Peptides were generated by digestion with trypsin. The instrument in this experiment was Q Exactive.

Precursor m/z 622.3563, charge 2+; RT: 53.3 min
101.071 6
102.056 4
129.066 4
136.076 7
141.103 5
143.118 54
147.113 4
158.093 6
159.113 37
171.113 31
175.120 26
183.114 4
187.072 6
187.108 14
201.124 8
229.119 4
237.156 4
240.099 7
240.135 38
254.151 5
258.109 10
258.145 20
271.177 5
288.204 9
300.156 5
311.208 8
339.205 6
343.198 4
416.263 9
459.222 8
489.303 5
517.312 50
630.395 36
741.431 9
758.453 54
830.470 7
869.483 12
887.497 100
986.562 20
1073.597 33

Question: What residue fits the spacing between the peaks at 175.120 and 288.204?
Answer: The spacing comes out at 113.084. That corresponds to leucine or isoleucine (L/I), residue mass 113.084.

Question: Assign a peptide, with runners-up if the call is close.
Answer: GLSVEQITQLR
Match probability: 0.99

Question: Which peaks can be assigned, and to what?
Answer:
101.071	imm(Q)
102.056	imm(E)
143.118	a2
158.093	y1-NH3
159.113	int(SV-CO)
171.113	b2
175.120	y1
183.114	int(LS-H2O)
187.108	int(SV)
201.124	int(LS)
229.119	int(VE)
240.099	int(EQ-H2O)
240.135	b3-H2O
258.109	int(EQ)
258.145	b3
271.177	y2-NH3
288.204	y2
339.205	b4-H2O
343.198	int(QIT)
416.263	y3
517.312	y4
630.395	y5
741.431	y6-NH3
758.453	y6
869.483	y7-H2O
887.497	y7
986.562	y8
1073.597	y9

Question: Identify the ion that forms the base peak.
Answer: The signal at m/z 887.497 corresponds to y7, namely the last 7 residues (EQITQLR), charge 1+.